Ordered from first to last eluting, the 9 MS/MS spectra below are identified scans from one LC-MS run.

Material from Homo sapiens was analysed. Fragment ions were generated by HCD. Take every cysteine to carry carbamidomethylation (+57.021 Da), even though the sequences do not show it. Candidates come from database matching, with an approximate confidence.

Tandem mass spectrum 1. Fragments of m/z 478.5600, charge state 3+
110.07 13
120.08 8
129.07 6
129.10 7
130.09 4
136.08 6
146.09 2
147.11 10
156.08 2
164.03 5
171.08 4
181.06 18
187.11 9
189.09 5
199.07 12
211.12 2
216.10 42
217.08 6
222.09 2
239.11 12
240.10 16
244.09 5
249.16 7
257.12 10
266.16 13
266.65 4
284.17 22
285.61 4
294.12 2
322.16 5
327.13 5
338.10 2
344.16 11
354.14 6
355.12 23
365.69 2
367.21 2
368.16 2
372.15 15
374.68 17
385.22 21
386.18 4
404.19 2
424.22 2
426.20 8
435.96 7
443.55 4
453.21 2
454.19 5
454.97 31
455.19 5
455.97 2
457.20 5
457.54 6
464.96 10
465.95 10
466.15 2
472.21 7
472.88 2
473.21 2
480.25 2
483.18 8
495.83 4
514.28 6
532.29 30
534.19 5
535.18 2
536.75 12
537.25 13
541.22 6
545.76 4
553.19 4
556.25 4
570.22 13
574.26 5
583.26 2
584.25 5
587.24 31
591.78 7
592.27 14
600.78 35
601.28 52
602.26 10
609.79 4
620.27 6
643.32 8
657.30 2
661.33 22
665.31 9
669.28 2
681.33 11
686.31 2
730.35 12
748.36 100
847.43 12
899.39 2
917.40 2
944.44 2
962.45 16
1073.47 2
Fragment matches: H immonium 110.07, F immonium 120.08, y1-H2O 129.10, y1-NH3 130.09, y1 147.11, internal-VS 187.11, internal-SE-CO 189.09, b2-NH3 199.07, internal-TH-CO 211.12, b2 216.10, internal-SE 217.08, internal-TH 239.11, internal-QD 244.09, internal-QQ 257.12, y2-H2O 266.16, y4(2+) 266.65, y2 284.17, y5-H2O(2+) 322.16, b3-NH3 327.13, b3 344.16, y3-H2O 367.21, internal-QQD 372.15, y6(2+) 374.68, y3 385.22, internal-FTH 386.18, y7(2+) 424.22, b4-NH3 455.19, b4 472.21, precursor-NH3(3+) 472.88, y4-H2O 514.28, y4 532.29, y9-H2O(2+) 536.75, y9-NH3(2+) 537.25, y9(2+) 545.76, b5-NH3 570.22, b5 587.24, y10-H2O(2+) 600.78, y10-NH3(2+) 601.28, y10(2+) 609.79, y5-H2O 643.32, y5 661.33, y11-NH3(2+) 665.31, b6-NH3 669.28, b6 686.31, y6-H2O 730.35, y6 748.36, y7 847.43, y8-H2O 944.44, y8 962.45
Assignment: SQQQDVSEFTHK
Confidence: confident, 99%
Matched intensity: 68%; Neutral mass: 1432.658 Da

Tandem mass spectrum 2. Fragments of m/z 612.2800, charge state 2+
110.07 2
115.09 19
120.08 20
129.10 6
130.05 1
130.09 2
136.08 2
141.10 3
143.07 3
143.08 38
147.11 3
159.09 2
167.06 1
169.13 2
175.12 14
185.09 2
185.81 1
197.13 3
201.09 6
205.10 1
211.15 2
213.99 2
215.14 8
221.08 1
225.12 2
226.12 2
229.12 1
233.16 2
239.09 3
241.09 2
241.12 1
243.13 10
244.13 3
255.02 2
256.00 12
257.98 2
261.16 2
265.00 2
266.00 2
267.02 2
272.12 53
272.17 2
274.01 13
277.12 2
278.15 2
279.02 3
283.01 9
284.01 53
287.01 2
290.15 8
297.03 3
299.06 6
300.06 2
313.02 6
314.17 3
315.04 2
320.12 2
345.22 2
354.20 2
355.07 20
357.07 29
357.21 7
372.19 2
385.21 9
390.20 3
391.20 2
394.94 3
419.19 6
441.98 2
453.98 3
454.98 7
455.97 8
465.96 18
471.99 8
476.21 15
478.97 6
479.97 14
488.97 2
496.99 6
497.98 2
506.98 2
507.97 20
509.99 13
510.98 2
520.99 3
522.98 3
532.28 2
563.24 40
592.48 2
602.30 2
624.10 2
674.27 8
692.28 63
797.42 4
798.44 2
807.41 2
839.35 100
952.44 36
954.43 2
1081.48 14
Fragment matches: a2 115.09, F immonium 120.08, b2 143.08, y1 175.12, internal-AE 201.09, internal-EL-CO 215.14, internal-EL-H2O 225.12, internal-LF-CO 233.16, internal-EL 243.13, a3 244.13, internal-LF 261.16, b3 272.12, internal-FE 277.12, y2 290.15, internal-AEL 314.17, a4 357.21, internal-ELF-H2O 372.19, b4 385.21, internal-ELF 390.20, y3 419.19, y4 476.21, b5 532.28, y5 563.24, y6-H2O 674.27, y6 692.28, y7 839.35, y8 952.44, y9 1081.48
Assignment: AAELFESGEDR
Confidence: confident, 99%
Matched intensity: 57%; Neutral mass: 1222.545 Da

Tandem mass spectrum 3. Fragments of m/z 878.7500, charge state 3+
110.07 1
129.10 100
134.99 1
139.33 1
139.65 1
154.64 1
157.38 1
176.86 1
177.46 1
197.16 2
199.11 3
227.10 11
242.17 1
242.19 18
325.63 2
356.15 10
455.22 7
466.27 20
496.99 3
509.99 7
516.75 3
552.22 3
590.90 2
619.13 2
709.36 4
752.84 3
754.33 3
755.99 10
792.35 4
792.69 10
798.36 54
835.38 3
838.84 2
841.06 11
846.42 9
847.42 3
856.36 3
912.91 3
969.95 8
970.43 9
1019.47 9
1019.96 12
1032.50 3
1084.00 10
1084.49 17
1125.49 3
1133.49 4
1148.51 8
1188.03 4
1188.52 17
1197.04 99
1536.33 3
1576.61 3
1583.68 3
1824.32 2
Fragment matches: H immonium 110.07, y1-H2O 129.10, internal-PE-CO 199.11, internal-PE 227.10, b2 242.19, internal-PEE 356.15, internal-PEEV 455.22, y3 466.27, y7(2+) 516.75, y5 709.36, y18(3+) 798.36, y19(3+) 841.06, y6 846.42, y12(2+) 856.36, y13(2+) 912.91, y15(2+) 1019.47, y7 1032.50, y16(2+) 1084.00, y16(2+) 13C 1084.49, y17(2+) 1148.51, y18-H2O(2+) 1188.03, y18-NH3(2+) 1188.52, y18(2+) 1197.04
Assignment: IKPEEVNLEEYEEWHQDYRK
Confidence: confident, 99%
Matched intensity: 78%; Neutral mass: 2633.228 Da

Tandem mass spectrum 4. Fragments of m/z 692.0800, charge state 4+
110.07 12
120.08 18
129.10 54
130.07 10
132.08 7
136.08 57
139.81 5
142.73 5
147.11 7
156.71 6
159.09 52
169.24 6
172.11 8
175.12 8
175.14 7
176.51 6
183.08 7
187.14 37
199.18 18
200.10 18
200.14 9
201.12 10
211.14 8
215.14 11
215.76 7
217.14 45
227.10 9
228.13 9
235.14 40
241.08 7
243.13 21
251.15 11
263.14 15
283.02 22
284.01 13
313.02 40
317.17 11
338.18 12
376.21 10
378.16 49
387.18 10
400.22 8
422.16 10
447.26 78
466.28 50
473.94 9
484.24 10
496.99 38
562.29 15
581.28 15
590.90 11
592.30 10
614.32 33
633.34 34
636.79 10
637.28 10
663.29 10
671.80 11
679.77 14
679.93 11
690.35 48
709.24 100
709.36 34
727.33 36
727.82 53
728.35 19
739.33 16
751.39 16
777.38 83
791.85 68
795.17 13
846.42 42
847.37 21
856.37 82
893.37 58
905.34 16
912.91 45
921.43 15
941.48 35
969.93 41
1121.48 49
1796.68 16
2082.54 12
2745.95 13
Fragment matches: H immonium 110.07, y1-H2O 129.10, Y immonium 136.08, y1 147.11, W immonium 159.09, a2 217.14, internal-EEY 422.16, y3 466.28, internal-KPEE 484.24, y8(2+) 581.28, b10(2+) 592.30, y9-H2O(2+) 636.79, y9-NH3(2+) 637.28, y5 709.36, y10(2+) 727.33, y11(2+) 791.85, y6 846.42, y12-H2O(2+) 847.37, y12(2+) 856.37, y13(2+) 912.91, b8 941.48, y14(2+) 969.93
Assignment: MIKPEEVNLEEYEEWHQDYRK
Confidence: confident, 99%
Matched intensity: 37%; Neutral mass: 2764.291 Da

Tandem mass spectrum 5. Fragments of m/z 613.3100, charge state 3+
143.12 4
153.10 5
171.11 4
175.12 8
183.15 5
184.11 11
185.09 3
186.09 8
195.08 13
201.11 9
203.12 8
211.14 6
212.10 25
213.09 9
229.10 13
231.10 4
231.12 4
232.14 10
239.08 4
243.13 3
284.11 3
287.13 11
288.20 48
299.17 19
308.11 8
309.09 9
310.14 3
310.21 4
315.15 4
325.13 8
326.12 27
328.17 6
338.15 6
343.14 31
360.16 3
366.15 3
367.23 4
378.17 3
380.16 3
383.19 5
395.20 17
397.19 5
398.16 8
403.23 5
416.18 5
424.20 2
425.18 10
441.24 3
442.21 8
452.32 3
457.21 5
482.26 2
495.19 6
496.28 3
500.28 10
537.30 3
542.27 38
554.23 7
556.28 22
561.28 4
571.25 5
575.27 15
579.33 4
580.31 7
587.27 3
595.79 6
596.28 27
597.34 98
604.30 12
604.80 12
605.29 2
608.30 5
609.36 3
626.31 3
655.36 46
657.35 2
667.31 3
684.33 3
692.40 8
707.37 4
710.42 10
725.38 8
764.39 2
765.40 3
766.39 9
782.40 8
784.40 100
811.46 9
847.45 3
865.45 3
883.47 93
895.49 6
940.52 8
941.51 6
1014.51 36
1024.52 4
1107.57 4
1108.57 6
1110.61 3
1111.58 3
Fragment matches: y1 175.12, b3-H2O(2+) 185.09, a2 231.10, y2 232.14, internal-PMV 328.17, internal-MVE 360.16, y3-NH3 378.17, y3 395.20, internal-PMVE 457.21, y4 542.27, y9(2+) 556.28, y10-NH3(2+) 605.29, y5 655.36, y6-H2O 766.39, y6 784.40, y7-H2O 865.45, y7 883.47, y8 1014.51
Assignment: EEKPKN[+0.9840]PMVELFYGR
Confidence: confident, 98%
Matched intensity: 36%; Neutral mass: 1836.908 Da
Further peaks fit a co-eluting peptide: ETGQPLVGIETLPPDLR (3+), giving y2 288.20, y3 403.23, b4 416.18, y4 500.28, y5 597.34, b6 626.31, y6 710.42, b7 725.38, b8 782.40, y7 811.46, b9 895.49, b10 1024.52, y10 1110.61

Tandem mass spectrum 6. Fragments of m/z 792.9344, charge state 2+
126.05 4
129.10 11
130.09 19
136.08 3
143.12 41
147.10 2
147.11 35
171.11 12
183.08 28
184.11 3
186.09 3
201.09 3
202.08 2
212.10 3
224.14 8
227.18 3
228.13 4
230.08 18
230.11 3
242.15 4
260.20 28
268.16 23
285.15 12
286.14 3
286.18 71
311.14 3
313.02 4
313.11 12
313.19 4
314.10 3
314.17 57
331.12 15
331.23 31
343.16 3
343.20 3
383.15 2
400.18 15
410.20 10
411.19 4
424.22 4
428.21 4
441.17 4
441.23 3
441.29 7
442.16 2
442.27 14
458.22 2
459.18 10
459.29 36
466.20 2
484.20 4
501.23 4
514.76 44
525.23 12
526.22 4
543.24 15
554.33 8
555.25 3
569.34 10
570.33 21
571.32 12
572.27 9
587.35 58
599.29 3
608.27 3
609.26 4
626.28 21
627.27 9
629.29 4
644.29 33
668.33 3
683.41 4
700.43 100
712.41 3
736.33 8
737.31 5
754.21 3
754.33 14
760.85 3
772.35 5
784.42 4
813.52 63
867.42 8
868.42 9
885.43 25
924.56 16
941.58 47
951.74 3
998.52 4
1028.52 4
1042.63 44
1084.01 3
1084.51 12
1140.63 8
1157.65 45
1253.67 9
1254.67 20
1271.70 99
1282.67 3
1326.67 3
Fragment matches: y1-H2O 129.10, y1-NH3 130.09, internal-GI-CO 143.12, y1 147.11, internal-GI 171.11, b2-H2O 183.08, b2 201.09, internal-ND-CO 202.08, internal-TQ-H2O 212.10, internal-IL 227.18, internal-IN 228.13, internal-ND 230.08, internal-TQ 230.11, internal-QI 242.15, y2 260.20, internal-GIN 285.15, a3 286.18, internal-NDT-H2O 313.11, internal-QAL 313.19, b3 314.17, internal-NDT 331.12, y3 331.23, internal-IND 343.16, internal-TQI 343.20, internal-GIND 400.18, b4-H2O 410.20, b4-NH3 411.19, b4 428.21, y4-NH3 442.27, internal-DTQI 458.22, internal-NDTQ 459.18, y4 459.29, b5-H2O 525.23, b5 543.24, y5-NH3 570.33, y5 587.35, b6-H2O 626.28, b6 644.29, y6-NH3 683.41, y6 700.43, y13-H2O(2+) 712.41, b7-H2O 754.33, b7 772.35, precursor-NH3(2+) 784.42, y7 813.52, b8-H2O 867.42, b8 885.43, y8-NH3 924.56, y8 941.58, b9 998.52, y9 1042.63, y10-NH3 1140.63, y10 1157.65, y11-H2O 1253.67, y11-NH3 1254.67, y11 1271.70
Assignment: [+42.0106]-TGINDTQILQQALK
Confidence: confident, 99%
Matched intensity: 82%; Neutral mass: 1583.854 Da

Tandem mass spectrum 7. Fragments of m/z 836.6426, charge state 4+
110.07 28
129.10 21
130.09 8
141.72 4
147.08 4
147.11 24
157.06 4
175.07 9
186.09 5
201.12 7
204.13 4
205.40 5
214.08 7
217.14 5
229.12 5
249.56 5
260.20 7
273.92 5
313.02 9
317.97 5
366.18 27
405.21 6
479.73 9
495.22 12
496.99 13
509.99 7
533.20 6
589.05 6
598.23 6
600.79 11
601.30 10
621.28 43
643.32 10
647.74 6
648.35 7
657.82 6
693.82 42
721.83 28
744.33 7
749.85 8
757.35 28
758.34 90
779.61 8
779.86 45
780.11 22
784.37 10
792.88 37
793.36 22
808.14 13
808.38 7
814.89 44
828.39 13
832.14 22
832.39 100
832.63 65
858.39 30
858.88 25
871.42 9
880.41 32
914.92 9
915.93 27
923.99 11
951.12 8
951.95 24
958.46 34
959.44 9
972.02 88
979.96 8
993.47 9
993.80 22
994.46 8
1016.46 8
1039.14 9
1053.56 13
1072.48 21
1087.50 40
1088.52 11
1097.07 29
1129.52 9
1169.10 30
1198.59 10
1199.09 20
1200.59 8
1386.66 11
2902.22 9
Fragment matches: H immonium 110.07, y1-H2O 129.10, y1-NH3 130.09, y1 147.11, internal-SL 201.12, y2 204.13, internal-DL 229.12, internal-DLH 366.18, y4 405.21, y9(2+) 479.73, internal-DLHE 495.22, b10(2+) 600.79, y6 621.28, b6-H2O 643.32, y13(2+) 693.82, b12(2+) 721.83, y14-NH3(2+) 749.85, b13(2+) 757.35, y7 758.34, b14-NH3(2+) 784.37, b14(2+) 792.88, y15(2+) 814.89, precursor-H2O(4+) 832.14, precursor-NH3(4+) 832.39, b15(2+) 858.39, y8 871.42, y16(2+) 880.41, y17(2+) 915.93, y9 958.46, b19(2+) 1072.48, y10 1087.50, y11 1200.59, y13 1386.66
Assignment: VNGFKDLHECLEAAMIEGEIESLHSENSGK
Confidence: confident, 99%
Matched intensity: 54%; Neutral mass: 3342.541 Da

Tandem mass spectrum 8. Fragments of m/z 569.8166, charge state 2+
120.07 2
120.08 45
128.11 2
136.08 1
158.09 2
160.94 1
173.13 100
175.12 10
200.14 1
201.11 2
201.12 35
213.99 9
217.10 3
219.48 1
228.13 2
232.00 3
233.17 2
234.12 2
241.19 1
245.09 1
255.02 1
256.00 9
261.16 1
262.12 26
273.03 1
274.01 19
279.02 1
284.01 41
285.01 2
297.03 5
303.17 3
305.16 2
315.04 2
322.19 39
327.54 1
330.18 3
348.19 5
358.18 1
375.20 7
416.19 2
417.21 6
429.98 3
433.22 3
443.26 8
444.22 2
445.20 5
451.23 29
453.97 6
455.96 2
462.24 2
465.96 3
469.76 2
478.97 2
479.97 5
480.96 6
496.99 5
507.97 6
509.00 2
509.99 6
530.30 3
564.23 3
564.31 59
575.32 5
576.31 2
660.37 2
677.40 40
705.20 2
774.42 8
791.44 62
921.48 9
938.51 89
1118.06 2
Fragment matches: F immonium 120.08, y1-NH3 158.09, a2 173.13, y1 175.12, internal-NL-CO 200.14, b2 201.12, internal-NL 228.13, internal-LF-CO 233.17, internal-FN-CO 234.12, internal-LF 261.16, internal-FN 262.12, y2-NH3 305.16, y2 322.19, b3-H2O 330.18, b3 348.19, internal-LFN 375.20, y3-H2O 433.22, b4-H2O 444.22, b4-NH3 445.20, y3 451.23, b4 462.24, y7(2+) 469.76, y4 564.31, b5 575.32, y5-NH3 660.37, y5 677.40, y6-NH3 774.42, y6 791.44, y7-NH3 921.48, y7 938.51
Assignment: SLFNLLEFR
Confidence: confident, 99%
Matched intensity: 76%; Neutral mass: 1137.619 Da

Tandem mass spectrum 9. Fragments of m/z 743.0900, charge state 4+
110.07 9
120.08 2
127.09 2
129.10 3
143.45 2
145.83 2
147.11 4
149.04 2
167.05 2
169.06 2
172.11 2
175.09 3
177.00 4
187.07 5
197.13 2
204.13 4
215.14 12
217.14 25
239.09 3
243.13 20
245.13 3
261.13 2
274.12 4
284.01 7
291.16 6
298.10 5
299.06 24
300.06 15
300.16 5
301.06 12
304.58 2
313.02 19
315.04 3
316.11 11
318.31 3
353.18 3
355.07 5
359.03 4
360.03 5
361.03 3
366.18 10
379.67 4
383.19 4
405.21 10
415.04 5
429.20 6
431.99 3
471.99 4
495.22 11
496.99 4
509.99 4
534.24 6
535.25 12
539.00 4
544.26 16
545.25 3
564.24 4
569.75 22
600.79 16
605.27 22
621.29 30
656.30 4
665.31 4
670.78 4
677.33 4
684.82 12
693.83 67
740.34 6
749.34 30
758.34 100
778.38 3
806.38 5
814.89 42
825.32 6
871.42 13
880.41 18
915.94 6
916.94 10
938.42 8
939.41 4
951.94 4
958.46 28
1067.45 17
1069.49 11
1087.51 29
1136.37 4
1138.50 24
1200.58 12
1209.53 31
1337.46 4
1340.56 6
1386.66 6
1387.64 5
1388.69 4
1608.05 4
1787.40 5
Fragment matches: H immonium 110.07, y1-H2O 129.10, y1 147.11, internal-EG-H2O 169.06, internal-EG 187.07, y2 204.13, internal-LE-CO 215.14, internal-MI-CO 217.14, internal-LE 243.13, internal-MI 245.13, internal-CL 274.12, y3 291.16, internal-EGE-H2O 298.10, internal-IEG 300.16, internal-EGE 316.11, internal-DLH 366.18, y7(2+) 379.67, b3-NH3 383.19, y4 405.21, internal-IEGE 429.20, internal-DLHE 495.22, y10-H2O(2+) 535.25, y10(2+) 544.26, y11(2+) 600.79, y6 621.29, y12-H2O(2+) 656.30, y12(2+) 665.31, y13-H2O(2+) 684.82, y13(2+) 693.83, y7-H2O 740.34, y14-H2O(2+) 749.34, y7 758.34, y15-NH3(2+) 806.38, y15(2+) 814.89, y8 871.42, y16(2+) 880.41, y17(2+) 915.94, y9 958.46, y10-H2O 1069.49, y10 1087.51, y11 1200.58, y13 1386.66
Assignment: [+43.0058]-KDLHECLEAAMIEGEIESLHSENSGK
Confidence: probable, 90%
Matched intensity: 63%; Neutral mass: 2968.331 Da